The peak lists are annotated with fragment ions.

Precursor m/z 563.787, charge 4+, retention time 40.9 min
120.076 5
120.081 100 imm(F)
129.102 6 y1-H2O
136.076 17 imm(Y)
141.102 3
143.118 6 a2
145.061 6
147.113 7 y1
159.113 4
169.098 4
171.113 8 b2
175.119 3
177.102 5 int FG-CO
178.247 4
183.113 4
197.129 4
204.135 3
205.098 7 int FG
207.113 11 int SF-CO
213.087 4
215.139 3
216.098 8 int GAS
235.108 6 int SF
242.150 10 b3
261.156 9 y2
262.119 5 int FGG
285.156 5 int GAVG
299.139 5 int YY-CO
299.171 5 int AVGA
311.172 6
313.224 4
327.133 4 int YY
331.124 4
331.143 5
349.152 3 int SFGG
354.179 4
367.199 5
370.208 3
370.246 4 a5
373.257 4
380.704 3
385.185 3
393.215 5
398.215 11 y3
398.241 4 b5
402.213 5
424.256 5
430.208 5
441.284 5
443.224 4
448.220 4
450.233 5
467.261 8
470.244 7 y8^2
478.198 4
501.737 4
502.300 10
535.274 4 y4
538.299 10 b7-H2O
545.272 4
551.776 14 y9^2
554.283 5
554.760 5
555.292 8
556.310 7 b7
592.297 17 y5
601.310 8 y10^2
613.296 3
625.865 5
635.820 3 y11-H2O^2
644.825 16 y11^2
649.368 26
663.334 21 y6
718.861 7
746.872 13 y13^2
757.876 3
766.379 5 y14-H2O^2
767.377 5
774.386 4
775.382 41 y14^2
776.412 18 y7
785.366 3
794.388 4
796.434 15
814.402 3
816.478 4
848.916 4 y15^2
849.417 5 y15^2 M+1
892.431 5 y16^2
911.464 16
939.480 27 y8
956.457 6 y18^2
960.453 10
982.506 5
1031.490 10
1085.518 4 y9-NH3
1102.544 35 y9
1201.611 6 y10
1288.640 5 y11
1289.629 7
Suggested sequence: LGAVGASFGGFSVYYLAGHHNK [99%]
Mods: none
Elemental formula: C105H150N28O28
Explained intensity: 63%
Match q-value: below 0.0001
Precursor neutral mass: 2251.119 Da

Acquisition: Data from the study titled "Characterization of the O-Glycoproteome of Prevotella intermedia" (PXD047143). The sample material stems from Prevotella intermedia ATCC 25611 = DSM 20706. The sample: strain: ATCC 25611. Proteins were digested with trypsin. MS/MS acquired on Orbitrap Fusion Lumos.